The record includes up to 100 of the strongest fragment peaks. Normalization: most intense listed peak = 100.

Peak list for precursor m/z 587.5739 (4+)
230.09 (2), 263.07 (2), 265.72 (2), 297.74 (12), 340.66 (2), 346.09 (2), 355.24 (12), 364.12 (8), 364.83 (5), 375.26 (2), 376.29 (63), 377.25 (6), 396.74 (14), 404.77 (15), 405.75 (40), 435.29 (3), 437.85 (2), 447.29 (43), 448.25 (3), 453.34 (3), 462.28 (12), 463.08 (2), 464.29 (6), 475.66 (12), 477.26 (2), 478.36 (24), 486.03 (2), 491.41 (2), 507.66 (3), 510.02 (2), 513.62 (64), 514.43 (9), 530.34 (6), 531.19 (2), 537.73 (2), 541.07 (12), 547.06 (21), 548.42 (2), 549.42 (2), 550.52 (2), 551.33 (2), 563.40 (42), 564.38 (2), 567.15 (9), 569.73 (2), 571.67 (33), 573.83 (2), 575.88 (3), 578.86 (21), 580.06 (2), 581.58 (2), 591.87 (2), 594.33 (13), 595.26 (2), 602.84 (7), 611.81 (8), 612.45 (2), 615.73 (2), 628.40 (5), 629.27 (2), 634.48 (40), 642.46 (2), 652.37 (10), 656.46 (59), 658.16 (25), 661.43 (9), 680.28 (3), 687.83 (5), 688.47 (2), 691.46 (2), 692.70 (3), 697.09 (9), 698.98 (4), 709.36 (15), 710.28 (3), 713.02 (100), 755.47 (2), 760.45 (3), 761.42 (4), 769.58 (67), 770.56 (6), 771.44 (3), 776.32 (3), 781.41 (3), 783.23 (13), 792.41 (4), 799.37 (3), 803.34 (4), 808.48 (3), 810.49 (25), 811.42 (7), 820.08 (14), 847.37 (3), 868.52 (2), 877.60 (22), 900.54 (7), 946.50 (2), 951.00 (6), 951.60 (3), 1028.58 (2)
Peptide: [TMT6plex]-HLAEQFAVGEIITDM[Oxidation]AK[TMT6plex]
Chance of being right: 99%
Theoretical neutral mass: 2346.2659 Da
Cleavages seen: 12 of 16
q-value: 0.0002
Protein match: Serine/threonine-protein kinase VRK1 (VRK1, Q99986)
Species: Homo sapiens
Measured neutral mass: 2346.266 Da
Order not fixed by the main ion series: H1-A3, E4-Q5, G9-E10
Ions assigned: {"297.74": "y3²⁺", "355.24": "y4²⁺", "376.29": "y1", "377.25": "y1 isotope", "404.77": "b5²⁺", "405.75": "y5²⁺", "447.29": "y2", "448.25": "y2 isotope", "462.28": "b2-H2O or y6²⁺", "478.36": "b6²⁺", "551.33": "b3", "563.40": "b8²⁺", "594.33": "y3", "595.26": "y3 isotope", "611.81": "y9²⁺", "652.37": "a4 or y10-H2O²⁺", "656.46": "b10²⁺", "661.43": "y10²⁺", "697.09": "y11²⁺", "709.36": "y4", "710.28": "y4 isotope", "713.02": "b11²⁺", "769.58": "b12²⁺", "792.41": "y5-H2O", "808.48": "b5", "810.49": "y5", "811.42": "y5 isotope", "820.08": "b13²⁺", "877.60": "b14²⁺", "951.00": "b15²⁺"}

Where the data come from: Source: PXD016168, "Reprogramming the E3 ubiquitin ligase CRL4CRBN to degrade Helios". Sample from Homo sapiens. Sample details: run type: fraction series; strain: Jurkat; material: cells; health: T-cell acute lymphoblastic leukemia cell line; time: 4 hours; tmt channels: vehicle (DMSO) x3, ALV1 1 µM, ALV2 1 µM; fraction: 5. For digestion, trypsin was used. The spectra come from Orbitrap Fusion Lumos, and fragmentation was by CID. Fragment m/z values are accurate only to about 0.5.